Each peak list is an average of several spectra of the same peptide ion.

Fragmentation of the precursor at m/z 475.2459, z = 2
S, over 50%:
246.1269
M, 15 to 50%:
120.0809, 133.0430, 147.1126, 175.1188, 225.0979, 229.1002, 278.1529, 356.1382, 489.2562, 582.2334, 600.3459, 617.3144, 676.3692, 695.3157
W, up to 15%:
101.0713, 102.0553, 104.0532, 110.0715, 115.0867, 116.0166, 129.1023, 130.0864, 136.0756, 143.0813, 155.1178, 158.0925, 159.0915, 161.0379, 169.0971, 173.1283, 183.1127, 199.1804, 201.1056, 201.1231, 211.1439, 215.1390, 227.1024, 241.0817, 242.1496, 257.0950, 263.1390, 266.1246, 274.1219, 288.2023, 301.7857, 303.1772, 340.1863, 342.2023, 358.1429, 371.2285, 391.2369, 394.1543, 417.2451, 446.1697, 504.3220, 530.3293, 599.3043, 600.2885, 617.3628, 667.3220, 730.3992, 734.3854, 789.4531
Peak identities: 104.0532 -> immonium M; 129.1023 -> y1-H2O; 130.0864 -> y1-NH3; 133.0430 -> a1; 147.1126 -> y1; 246.1269 -> a2; 274.1219 -> b2; 278.1529 -> y2; 342.2023 -> int(DLL); 391.2369 -> y3; 446.1697 -> b4; 504.3220 -> y4; 676.3692 -> y6; 789.4531 -> y7
Sequence: C(cam)LGDLLMK
Confidence in the match: high, 99%
Modified residues: carbamidomethylation on C1
Formula: C40H72N10O12S2
Monoisotopic mass: 948.4773 Da
Share of listed intensity explained: 37%
Cleavages seen: 6 of 7
Protein match: Formyltetrahydrofolate deformylase (purU, P37051)
Position in protein: 97-104
Order not shown by the fragments: G3-D4

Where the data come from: Organism of origin: Escherichia coli. Fragmented using HCD.